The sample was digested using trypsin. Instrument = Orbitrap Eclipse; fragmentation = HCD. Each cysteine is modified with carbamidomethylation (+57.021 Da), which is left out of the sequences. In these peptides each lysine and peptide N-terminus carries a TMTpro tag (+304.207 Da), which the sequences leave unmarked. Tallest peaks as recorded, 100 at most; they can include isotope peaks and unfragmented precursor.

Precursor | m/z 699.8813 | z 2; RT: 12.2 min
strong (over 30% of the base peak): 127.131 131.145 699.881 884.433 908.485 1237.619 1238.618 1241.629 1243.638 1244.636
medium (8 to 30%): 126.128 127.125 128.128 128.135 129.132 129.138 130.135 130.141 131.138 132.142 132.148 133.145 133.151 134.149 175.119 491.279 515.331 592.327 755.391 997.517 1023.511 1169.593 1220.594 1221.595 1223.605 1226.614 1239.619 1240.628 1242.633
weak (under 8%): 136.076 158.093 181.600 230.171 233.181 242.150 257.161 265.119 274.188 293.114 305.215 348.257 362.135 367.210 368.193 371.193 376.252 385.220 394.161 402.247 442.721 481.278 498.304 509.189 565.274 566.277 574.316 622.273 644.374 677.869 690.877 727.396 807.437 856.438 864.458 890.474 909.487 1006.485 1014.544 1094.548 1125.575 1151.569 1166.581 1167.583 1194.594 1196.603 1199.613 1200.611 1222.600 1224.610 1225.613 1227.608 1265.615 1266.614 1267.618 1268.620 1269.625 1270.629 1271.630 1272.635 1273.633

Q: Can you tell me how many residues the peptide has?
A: Peptide length = 9 residues.

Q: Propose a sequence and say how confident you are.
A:
  ADTYELQVR (very strong)

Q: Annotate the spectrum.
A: 175.119 y1+; 274.188 y2+; 402.247 y3+; 515.331 y4+; 644.374 y5+; 807.437 y6+; 908.485 y7+; 1023.511 y8+; 376.252 b1+; 491.279 b2+; 592.327 b3+; 755.391 b4+; 884.433 b5+; 997.517 b6+; 1125.575 b7+; 158.093 y1-NH3+; 257.161 y2-NH3+; 385.220 y3-NH3+; 498.304 y4-NH3+; 890.474 y7-H2O+; 1006.485 y8-NH3+; 574.316 b3-H2O+; 348.257 a1+; 727.396 a4+; 856.438 a5+; 690.877 precursor-H2O++; 699.881 precursor++; 242.150 internal-LQ; 265.119 internal-TY; 293.114 internal-YE; 371.193 internal-ELQ; 394.161 internal-TYE; 509.189 internal-DTYE; 136.076 imm Y; 305.215 whole tag; 126.128 reporter; 127.125 reporter; 127.131 reporter; 128.128 reporter; 128.135 reporter; 129.132 reporter; 129.138 reporter; 130.135 reporter; 130.141 reporter; 131.138 reporter; 131.145 reporter; 132.142 reporter; 132.148 reporter; 133.145 reporter; 133.151 reporter; 134.149 reporter; 909.487 y7+ 13C

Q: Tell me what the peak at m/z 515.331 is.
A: m/z 515.331 is y4+: the last 4 residues (LQVR), charge 1+.

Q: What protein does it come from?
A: Dolichyl-diphosphooligosaccharide--protein glycosyltransferase subunit MAGT1 (Magt1, Q9CQY5), residues 151 to 159.

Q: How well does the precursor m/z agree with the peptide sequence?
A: The calculated m/z comes out at 699.8810, for an error of +0.4 ppm.